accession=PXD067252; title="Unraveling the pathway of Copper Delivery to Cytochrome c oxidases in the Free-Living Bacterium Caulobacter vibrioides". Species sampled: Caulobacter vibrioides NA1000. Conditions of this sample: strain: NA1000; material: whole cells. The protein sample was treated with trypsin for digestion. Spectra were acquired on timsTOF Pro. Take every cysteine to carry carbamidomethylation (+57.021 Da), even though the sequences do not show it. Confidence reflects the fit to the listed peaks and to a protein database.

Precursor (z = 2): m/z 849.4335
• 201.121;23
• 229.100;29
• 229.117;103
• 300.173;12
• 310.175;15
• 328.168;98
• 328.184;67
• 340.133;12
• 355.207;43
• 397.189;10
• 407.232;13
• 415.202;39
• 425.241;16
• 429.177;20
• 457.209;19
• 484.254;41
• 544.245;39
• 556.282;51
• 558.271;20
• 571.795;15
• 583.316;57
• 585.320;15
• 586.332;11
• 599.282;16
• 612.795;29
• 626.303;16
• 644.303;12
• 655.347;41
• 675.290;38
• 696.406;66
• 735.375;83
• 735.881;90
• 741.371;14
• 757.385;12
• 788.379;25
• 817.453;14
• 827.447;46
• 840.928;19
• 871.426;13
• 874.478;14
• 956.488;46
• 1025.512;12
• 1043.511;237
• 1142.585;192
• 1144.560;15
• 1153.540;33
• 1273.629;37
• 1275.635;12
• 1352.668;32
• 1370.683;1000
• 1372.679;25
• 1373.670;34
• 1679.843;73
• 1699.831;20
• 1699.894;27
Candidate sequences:
- EVVPMVSEMIVEHAK (99%)
PTMs: none
Molecular formula: C74H124N18O23S2
Theoretical neutral mass: 1696.8528 Da
Error: -0.2 ppm
Matched intensity: 82%
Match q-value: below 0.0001
Source protein: 3-oxoacyl-(Acyl-carrier-protein) synthase III (CCNA_01509, A0A0H3C9K7)
Position in protein: 267-281
Taxon: Caulobacter vibrioides
Measured neutral mass: 1696.852 Da
Marked peaks: 201.12 a2; 229.10 internal PM; 229.12 b2; 310.18 b3-H2O; 328.17 internal VPM; 328.18 b3; 355.21 y3; 407.23 b4-H2O; 415.20 internal PMVS; 425.24 b4; 484.25 y4; 544.25 internal PMVSE; 556.28 b5; 571.80 y10++; 583.32 y5; 655.35 b6; 696.41 y6; 735.38 y13++; 735.88 y13++ iso1; 827.45 y7; 840.93 precursor-NH3++; 871.43 b8; 956.49 y8; 1025.51 y9-H2O; 1043.51 y9; 1142.59 y10; 1273.63 y11; 1352.67 y12-H2O; 1370.68 y12